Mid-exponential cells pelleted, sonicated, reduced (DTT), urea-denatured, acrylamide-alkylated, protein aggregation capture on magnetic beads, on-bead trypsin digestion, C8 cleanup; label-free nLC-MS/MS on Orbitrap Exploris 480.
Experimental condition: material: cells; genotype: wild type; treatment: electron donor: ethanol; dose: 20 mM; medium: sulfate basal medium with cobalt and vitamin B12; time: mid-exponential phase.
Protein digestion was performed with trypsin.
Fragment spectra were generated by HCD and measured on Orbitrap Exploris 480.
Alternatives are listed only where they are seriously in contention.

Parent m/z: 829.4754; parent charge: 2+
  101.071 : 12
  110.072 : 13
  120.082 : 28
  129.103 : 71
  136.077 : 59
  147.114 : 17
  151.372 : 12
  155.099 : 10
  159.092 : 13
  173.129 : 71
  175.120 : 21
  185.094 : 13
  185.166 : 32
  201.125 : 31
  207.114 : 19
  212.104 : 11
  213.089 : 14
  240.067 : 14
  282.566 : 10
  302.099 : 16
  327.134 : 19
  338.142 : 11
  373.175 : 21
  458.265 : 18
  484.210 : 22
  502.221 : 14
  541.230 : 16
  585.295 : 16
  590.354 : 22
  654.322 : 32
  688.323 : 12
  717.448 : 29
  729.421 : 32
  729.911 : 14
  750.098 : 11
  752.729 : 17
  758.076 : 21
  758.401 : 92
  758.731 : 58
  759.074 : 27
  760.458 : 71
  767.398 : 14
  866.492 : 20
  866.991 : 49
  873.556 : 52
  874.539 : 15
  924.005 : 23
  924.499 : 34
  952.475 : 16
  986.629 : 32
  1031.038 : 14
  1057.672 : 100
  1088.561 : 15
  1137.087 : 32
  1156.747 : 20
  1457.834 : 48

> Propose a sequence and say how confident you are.
TVGDEVAIIGIKDTVK
Certainty: 99%

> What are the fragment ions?
129.103	y1-H2O
147.114	y1
173.129	a2
201.125	b2
302.099	internal GDE
373.175	b4
458.265	internal IKDT
484.210	b5-H2O
502.221	b5
590.354	y5
654.322	b7-H2O
729.421	y14++
760.458	y7
767.398	b8-H2O
873.556	y8
986.629	y9
1057.672	y10
1156.747	y11
1457.834	y14

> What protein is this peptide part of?
Elongation factor Tu (tuf, A0A4P6HN18, Solidesulfovibrio carbinolicus), residues 241 to 256.

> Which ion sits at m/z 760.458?
Ion: y7. m/z: 760.458. Corresponds to the last 7 residues (GIKDTVK), charge 1+.

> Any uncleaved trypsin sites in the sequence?
Yes, 1: after K12.

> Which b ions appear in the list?
b2, b4 and b5.